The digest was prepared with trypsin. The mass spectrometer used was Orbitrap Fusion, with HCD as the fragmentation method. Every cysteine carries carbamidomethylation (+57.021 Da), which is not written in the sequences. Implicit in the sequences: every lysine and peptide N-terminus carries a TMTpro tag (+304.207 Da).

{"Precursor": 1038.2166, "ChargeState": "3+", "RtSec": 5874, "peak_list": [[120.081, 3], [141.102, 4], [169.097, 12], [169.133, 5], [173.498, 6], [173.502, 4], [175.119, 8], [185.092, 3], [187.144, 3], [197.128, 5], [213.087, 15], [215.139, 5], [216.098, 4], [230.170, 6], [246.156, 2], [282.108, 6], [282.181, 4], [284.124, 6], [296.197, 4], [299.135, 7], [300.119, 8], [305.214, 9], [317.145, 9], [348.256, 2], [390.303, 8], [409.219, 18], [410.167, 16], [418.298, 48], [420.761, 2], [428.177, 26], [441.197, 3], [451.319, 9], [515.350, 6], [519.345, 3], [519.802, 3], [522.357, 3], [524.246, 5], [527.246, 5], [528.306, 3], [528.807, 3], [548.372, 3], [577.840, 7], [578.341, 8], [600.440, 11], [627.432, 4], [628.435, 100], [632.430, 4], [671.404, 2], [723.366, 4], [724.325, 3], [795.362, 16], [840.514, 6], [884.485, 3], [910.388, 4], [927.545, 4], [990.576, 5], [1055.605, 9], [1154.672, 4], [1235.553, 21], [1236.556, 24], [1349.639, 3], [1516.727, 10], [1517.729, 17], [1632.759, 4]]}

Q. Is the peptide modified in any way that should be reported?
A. No, none to report.

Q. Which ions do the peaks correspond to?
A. int. PA-CO = 141.102, int. PA = 169.097, int. PV-CO = 169.133, y1 = 175.119, int. PD-CO = 185.092, int. LT-CO = 187.144, int. PV = 197.128, int. PD = 213.087, int. LT = 215.139, int. SQ = 216.098, y2 = 246.156, int. PDS-H2O = 282.108, int. PAL = 282.181, int. DPA = 284.124, int. PDS = 300.119, intact tag = 305.214, a1 = 390.303, y3 = 409.219, b1 = 418.298, int. PDSQ = 428.177, int. PVED = 441.197, b2 = 515.350, y4 = 524.246, int. PDSQV = 527.246, a3 = 600.440, b3 = 628.435, y6 = 724.325, y7 = 795.362, b5 = 840.514, y8 = 910.388, b6 = 927.545, b7 = 1055.605, b8 = 1154.672, y11 = 1235.553, y11+i = 1236.556, y14 = 1516.727, y14+i = 1517.729

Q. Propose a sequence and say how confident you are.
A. LPIPDSQVLTIDPALPVEDAAEDYAR
Chance of being right: 0.99